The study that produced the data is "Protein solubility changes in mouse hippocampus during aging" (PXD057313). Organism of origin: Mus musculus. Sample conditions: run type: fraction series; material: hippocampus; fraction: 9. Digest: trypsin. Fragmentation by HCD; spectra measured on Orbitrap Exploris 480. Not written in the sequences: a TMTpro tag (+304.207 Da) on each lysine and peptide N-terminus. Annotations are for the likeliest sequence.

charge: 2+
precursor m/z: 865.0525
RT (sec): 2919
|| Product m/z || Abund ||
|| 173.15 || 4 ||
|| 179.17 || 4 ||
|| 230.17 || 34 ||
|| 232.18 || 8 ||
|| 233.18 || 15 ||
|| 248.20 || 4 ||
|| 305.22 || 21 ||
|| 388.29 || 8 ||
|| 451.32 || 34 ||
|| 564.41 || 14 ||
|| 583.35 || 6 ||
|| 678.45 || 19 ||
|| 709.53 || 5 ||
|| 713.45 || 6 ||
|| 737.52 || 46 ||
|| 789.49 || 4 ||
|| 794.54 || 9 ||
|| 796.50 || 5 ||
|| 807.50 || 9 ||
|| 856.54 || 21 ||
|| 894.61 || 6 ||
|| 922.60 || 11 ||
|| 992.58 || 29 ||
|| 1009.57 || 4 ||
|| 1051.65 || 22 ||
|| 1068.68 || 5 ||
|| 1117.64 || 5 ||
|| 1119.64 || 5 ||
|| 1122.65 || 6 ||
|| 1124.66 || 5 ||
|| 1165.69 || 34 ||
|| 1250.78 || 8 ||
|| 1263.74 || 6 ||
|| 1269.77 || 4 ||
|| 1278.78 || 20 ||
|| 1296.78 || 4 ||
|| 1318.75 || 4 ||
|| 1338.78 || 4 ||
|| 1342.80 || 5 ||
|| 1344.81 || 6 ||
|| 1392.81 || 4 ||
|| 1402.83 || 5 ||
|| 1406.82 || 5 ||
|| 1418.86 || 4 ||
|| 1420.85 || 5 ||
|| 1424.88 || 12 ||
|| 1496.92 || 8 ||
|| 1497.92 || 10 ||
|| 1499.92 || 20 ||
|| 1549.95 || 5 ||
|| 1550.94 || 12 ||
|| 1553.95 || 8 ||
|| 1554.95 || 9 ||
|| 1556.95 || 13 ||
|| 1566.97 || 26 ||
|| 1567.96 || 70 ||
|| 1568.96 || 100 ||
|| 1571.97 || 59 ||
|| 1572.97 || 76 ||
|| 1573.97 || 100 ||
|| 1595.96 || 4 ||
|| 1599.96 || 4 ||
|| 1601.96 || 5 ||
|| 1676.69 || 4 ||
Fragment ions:
ion	m/z
y1 +K	451.32
y2 +L	564.41
y3 +N	678.45
y4 +E	807.50
y6 +GQ	992.58
b1 +K	737.52
b2 +G	794.54
b3 +Q	922.60
b4 +E	1051.65
b5 +N	1165.69
b5²⁺	583.35
b6 +L	1278.78
y4-H2O	789.49
a1	709.53
a3	894.61
a6	1250.78
precursor-NH3²⁺	856.54
tag ion	305.22
Peptide: KGQENLK
How sure: almost certain, 99%
PTMs: only the fixed ones; Chemical formula: C58[13C]21H136N14[15N]6O21; Error: +10.9 ppm; Explained intensity: 31%; Bond coverage: 6 of 6; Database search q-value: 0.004; Precursor neutral mass: 1728.090 Da